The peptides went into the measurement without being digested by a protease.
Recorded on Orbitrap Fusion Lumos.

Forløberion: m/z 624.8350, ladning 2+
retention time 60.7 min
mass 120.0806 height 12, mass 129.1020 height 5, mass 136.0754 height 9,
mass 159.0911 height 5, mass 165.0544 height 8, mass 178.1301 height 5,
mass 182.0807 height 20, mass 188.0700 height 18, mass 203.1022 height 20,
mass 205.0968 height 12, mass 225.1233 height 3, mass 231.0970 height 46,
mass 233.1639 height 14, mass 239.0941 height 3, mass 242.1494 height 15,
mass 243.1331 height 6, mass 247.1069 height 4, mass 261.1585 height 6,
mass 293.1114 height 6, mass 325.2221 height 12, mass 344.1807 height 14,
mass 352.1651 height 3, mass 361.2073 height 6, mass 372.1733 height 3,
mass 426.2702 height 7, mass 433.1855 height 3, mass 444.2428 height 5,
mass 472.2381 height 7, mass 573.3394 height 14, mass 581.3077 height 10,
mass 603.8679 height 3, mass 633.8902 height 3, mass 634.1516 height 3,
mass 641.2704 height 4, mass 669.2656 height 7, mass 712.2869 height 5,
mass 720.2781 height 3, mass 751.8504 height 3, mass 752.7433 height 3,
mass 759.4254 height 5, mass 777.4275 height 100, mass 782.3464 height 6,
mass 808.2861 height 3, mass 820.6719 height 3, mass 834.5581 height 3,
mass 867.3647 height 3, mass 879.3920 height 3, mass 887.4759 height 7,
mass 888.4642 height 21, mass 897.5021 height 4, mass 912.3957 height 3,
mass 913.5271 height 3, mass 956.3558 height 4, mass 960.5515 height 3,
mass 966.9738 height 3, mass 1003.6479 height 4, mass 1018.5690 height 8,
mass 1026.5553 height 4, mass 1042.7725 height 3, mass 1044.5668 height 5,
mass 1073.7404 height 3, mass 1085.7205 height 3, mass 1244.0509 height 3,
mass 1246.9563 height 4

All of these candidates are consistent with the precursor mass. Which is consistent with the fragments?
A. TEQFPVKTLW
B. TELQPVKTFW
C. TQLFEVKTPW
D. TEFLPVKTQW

Selected: B, TELQPVKTFW.

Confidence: very high
Assignments: imm(F) (120.0806) | imm(W) (159.0911) | a2 (203.1022) | y1 (205.0968) | internal EL-H2O (225.1233) | b2 (231.0970) | internal LQ (242.1494) | internal EL (243.1331) | internal PVK (325.2221) | b3 (344.1807) | y2 (352.1651) | internal PVKT (426.2702) | y7-H2O 2+ (444.2428) | b4 (472.2381) | internal PVKTF (573.3394) | y4 (581.3077) | y6 (777.4275) | y7-H2O (887.4759) | y7-NH3 (888.4642) | b8 (897.5021) | y8 (1018.5690) | b9-H2O (1026.5553) | b9 (1044.5668)